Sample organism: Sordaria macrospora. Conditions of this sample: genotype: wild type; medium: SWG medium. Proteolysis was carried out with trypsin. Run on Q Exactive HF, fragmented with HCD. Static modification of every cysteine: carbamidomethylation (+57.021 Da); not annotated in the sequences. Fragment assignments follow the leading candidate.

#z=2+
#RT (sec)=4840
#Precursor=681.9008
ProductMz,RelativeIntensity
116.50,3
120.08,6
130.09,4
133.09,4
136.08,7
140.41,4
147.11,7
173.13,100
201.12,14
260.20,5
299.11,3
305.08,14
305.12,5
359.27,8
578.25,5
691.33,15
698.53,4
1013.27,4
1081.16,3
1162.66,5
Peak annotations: 120.08 [imm(F)], 130.09 [y1-17], 147.11 [y1], 173.13 [a2], 201.12 [b2], 260.20 [y2], 359.27 [y3], 698.53 [y6], 1162.66 [y10]
Proposed peptides: {"SIDSDFLLIVLK": 0.90}
Mods: none; Elemental formula: C64H107N13O19; Explained intensity: 70%; Backbone bonds with an ion: 5 of 11; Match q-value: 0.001; Measured neutral mass: 1361.787 Da